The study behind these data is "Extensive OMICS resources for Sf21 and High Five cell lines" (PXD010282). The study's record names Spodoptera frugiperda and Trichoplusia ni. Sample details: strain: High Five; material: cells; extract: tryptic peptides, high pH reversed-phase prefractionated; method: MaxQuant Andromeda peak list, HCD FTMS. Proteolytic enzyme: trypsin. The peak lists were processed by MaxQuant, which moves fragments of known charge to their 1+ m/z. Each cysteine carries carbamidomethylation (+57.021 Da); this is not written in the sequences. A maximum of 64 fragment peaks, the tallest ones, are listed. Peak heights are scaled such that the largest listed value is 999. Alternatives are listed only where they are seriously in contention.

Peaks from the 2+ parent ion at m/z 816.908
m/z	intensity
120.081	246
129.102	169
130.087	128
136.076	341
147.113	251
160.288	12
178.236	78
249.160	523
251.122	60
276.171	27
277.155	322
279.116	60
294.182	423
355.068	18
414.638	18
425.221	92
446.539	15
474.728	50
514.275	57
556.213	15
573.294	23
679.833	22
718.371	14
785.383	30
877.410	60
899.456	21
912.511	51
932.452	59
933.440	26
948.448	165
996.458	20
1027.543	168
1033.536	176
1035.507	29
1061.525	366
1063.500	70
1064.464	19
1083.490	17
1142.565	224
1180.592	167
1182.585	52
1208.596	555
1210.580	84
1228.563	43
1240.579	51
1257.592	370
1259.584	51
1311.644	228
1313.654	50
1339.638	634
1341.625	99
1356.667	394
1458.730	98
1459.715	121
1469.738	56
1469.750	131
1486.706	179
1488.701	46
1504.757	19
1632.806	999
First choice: YLVDDDRAIFMFK, probability 0.99
Elemental formula: C76H113N17O21S; Explained intensity: 84%; Cleavages seen: 12 of 12
Labelled peaks: 1632.806: precursor, 1339.638: b11, 1208.596: b10, 249.160: a2, 294.182: y2, 1356.667: y11, 1257.592: y10, 1061.525: b9, 136.076: immonium Y, 277.155: b2, 147.113: y1, 120.081: immonium F, 1311.644: a11, 1142.565: y9, 1486.706: b12, 1033.536: a9, 129.102: y1-H2O, 1027.543: y8, 948.448: b8, 1469.750: y12, 130.087: y1-NH3, 425.221: y3, 251.122: int(FM-CO), 877.410: b7, 279.116: int(FM), 514.275: y8²⁺, 1240.579: y10-NH3, 912.511: y7, 474.728: b8²⁺, 276.171: y2-H2O